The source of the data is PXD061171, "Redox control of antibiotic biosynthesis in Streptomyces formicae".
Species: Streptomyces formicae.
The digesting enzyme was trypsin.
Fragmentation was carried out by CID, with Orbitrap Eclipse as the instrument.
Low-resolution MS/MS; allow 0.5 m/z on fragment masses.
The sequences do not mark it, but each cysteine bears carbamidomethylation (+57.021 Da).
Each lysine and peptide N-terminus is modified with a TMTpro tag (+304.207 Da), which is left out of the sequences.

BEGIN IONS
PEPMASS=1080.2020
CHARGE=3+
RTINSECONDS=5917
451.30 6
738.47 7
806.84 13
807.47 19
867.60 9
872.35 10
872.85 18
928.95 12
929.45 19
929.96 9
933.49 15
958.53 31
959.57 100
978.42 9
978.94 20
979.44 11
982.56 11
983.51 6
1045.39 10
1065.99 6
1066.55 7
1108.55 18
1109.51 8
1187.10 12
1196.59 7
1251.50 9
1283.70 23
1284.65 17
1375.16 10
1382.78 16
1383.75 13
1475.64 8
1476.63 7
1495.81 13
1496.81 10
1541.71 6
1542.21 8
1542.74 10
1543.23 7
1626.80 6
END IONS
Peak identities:
- 451.30: y1 +K
- 738.47: y4 +SSL
- 867.60: y5 +E
- 982.56: y6 +D
- 1196.59: y8 +DV
- 1283.70: y9 +S
- 1382.78: y10 +V
- 1495.81: y11 +I
- 1626.80: y12 +M
- 1065.99: y16++
- 1375.16: y22++
- 1108.55: b8
- 1475.64: b11 +YGF
- 806.84: b12++ +H
- 872.85: b13++ +M
- 928.95: b14++ +I
- 978.94: b15++ +V
- 1251.50: b20++
- 983.51: y6 isotope
- 1109.51: b8 isotope
- 1284.65: y9 isotope
- 1383.75: y10 isotope
- 1476.63: b11 isotope
- 1496.81: y11 isotope
Hits:
#1 ADGTCAIDYGFHMIVSDVDESSLK [near certain]
Modifications: only the fixed ones; Elemental formula: C128[13C]14H222N30[15N]4O47S2; Theoretical neutral mass: 3237.5819 Da; Backbone bonds with an ion: 12 of 23; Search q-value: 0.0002; Protein match: D-hydantoinase (KY5_6703, A0A291QJ36); Location: 116-139; Neutral mass: 3237.584 Da; Order taken from the database: A1-D2, G3-D8, Y9-F11, D17-V18, S21-L23